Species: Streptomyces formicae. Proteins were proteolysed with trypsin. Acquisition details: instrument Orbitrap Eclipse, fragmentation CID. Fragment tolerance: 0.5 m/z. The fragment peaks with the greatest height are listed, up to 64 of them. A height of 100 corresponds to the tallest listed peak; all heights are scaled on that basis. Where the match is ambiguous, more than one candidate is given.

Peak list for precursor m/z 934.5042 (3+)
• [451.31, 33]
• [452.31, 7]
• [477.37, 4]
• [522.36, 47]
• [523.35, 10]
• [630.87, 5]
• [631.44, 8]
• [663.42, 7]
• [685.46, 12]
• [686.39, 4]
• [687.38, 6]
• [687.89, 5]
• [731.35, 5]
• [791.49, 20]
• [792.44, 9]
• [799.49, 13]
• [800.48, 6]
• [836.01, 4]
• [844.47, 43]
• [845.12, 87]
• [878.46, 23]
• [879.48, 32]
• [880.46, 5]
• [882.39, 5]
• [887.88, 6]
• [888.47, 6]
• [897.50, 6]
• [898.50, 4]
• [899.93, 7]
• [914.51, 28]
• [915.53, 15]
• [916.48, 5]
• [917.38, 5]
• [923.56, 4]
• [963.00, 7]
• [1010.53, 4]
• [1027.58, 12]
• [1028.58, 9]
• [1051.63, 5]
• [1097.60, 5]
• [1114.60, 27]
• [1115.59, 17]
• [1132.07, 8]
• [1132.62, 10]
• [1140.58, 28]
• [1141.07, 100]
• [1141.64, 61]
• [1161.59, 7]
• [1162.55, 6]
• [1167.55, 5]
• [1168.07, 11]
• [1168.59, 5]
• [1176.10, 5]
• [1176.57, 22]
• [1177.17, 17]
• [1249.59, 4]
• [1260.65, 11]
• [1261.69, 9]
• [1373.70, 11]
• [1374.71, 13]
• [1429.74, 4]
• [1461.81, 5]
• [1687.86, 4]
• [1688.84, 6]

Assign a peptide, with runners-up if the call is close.
(+304.21)-TAWQSPGEVLSNLSLDNYAK(+304.21) (0.99)

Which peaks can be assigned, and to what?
[(451.31, "y1+ +K(+304.21)"), (522.36, "y2+ +A"), (685.46, "y3+ +Y"), (799.49, "y4+ +N"), (914.51, "y5+ +D"), (1027.58, "y6+ +L"), (1114.60, "y7+ +S"), (963.00, "y15++"), (477.37, "b2+ +(+304.21)-TA"), (663.42, "b3+ +W"), (791.49, "b4+ +Q"), (878.46, "b5+ +S"), (1161.59, "b8+ +PGE"), (1260.65, "b9+ +V"), (1373.70, "b10+ +L"), (687.38, "b10++"), (1687.86, "b13+ +SNL"), (844.47, "b13++"), (887.88, "b14++ +S"), (1141.07, "b18++"), (1176.57, "b19++ +A"), (897.50, "y5-NH3+"), (1010.53, "y6-NH3+"), (1097.60, "y7-NH3+"), (452.31, "y1+ M+1"), (523.35, "y2+ M+1"), (686.39, "y3+ M+1"), (792.44, "b4+ M+1"), (800.48, "y4+ M+1"), (898.50, "y5-NH3+ M+1"), (915.53, "y5+ M+1"), (1028.58, "y6+ M+1"), (1115.59, "y7+ M+1"), (1162.55, "b8+ M+1"), (1261.69, "b9+ M+1"), (1688.84, "b13+ M+1")]

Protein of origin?
Maltose/maltodextrin ABC transporter, permease protein MalG (KY5_2225, A0A291Q6X4), residues 67 to 86.

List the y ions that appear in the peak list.
y1, y2, y3, y4, y5, y6, y7 and y15.

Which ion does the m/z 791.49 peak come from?
At m/z 791.49 the ion is b4+, which denotes the first 4 residues (TAWQ), charge 1+.